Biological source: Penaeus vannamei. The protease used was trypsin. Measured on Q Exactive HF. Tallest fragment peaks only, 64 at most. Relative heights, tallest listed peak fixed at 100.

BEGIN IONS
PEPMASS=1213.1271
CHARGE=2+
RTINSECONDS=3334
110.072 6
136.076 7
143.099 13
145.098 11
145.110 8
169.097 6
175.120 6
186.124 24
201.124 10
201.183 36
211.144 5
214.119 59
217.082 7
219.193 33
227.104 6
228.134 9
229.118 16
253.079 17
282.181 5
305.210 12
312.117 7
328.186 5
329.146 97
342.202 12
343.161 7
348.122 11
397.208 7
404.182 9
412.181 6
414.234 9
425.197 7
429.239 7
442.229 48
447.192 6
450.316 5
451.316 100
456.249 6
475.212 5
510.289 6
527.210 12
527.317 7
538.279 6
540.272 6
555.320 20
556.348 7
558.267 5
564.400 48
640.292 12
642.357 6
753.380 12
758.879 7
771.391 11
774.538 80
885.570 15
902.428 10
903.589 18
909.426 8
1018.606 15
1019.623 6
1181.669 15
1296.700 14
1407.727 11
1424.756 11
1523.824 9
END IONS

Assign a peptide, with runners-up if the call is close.
NVDLLSEMVQDYDEPILK[+304.2054], probability 99%

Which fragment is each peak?
136.076 -> immonium Y | 186.124 -> a2 | 201.124 -> internal LS | 211.144 -> internal PI | 214.119 -> b2 | 217.082 -> internal SE | 227.104 -> internal EP | 228.134 -> internal VQ | 229.118 -> internal DL | 305.210 -> tag ion | 312.117 -> b3-NH3 | 328.186 -> internal VDL | 329.146 -> b3 | 342.202 -> internal DLL | 343.161 -> internal VQD | 348.122 -> internal SEM | 414.234 -> a4 | 425.197 -> b4-NH3 | 442.229 -> b4 | 447.192 -> internal SEMV | 451.316 -> y1 | 564.400 -> y2 | 753.380 -> b7-H2O | 771.391 -> b7 | 774.538 -> y4 | 885.570 -> y5-H2O | 902.428 -> b8 | 903.589 -> y5 | 1018.606 -> y6 | 1181.669 -> y7 | 1296.700 -> y8 | 1407.727 -> y9-NH3 | 1424.756 -> y9 | 1523.824 -> y10